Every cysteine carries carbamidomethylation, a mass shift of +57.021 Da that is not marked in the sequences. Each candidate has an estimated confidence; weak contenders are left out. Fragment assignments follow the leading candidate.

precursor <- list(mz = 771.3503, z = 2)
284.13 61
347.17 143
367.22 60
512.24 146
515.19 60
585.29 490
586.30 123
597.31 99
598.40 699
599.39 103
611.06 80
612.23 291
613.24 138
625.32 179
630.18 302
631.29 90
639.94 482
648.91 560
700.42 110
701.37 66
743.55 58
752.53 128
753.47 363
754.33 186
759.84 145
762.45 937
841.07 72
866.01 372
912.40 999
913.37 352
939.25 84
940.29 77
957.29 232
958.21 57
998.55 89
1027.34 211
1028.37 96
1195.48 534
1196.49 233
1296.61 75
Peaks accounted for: y5 585.29; y6 700.42; y8 912.40; y9 1027.34; y11 1195.48; y11 2+ 598.40; y12 1296.61; y12 2+ 648.91; b3 347.17; b5 515.19; b6 630.18; b9 957.29; y12-H2O 2+ 639.94; b6-H2O 612.23; b9-H2O 939.25; precursor-H2O 2+ 762.45; y5 M+1 586.30; b6 M+1 631.29; y6 M+1 701.37; y8 M+1 913.37; b9 M+1 958.21; y9 M+1 1028.37; y11 M+1 1196.49
First choice: MNTPADPDDPNVQK (fairly high)
Theoretical neutral mass: 1540.6828 Da
Precursor error: +2.1 ppm
Backbone bonds with an ion: 6 of 13
Order not shown by the fragments: M1-N2, P4-A5, P7-D8, P10-K14

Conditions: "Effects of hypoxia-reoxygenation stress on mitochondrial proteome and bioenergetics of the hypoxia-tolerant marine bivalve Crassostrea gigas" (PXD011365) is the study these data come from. Sample source (organism): Magallana gigas. Sample details: material: gill mitochondria; extract: phosphoprotein-enriched mitochondrial proteins. Digested with trypsin. Low-resolution MS/MS; allow 0.5 m/z on fragment masses.